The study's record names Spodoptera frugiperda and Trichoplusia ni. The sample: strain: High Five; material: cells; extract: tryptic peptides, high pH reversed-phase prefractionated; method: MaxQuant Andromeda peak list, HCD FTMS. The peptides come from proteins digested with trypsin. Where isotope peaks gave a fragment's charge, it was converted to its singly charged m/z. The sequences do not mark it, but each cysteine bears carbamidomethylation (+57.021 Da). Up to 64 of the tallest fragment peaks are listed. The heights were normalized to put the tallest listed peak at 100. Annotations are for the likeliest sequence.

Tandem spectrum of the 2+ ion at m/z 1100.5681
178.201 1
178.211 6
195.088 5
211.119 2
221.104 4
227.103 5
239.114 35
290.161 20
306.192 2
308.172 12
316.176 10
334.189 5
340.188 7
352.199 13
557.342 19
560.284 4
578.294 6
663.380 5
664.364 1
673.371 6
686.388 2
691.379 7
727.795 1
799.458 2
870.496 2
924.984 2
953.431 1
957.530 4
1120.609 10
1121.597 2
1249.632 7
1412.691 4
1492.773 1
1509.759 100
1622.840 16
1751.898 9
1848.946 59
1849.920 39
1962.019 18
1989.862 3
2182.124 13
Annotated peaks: y5+ = 557.34, y6+ = 686.39, y7+ = 799.46, y8+ = 870.50, y9+ = 957.53, y10+ = 1120.61, y11+ = 1249.63, y12+ = 1412.69, y13+ = 1509.76, y14+ = 1622.84, y15+ = 1751.90, y16+ = 1848.95, y16++ = 924.98, y17+ = 1962.02, b2+ = 239.11, b3+ = 352.20, b5+ = 578.29, b6+ = 691.38, b2-H2O+ = 221.10, b3-H2O+ = 334.19, b5-H2O+ = 560.28, b6-H2O+ = 673.37, a2+ = 211.12, a6+ = 663.38, internal PE = 227.10, internal LPE = 340.19
Call: HTLPELPYEYSALEPVVSR
P(correct): 0.99
PTMs: none
Formula: C101H154N24O31
Error: +0.2 ppm
Bonds covered: 13 of 18
Protein's organism: Trichoplusia ni
Order taken from the database: H1-T2, P15-R19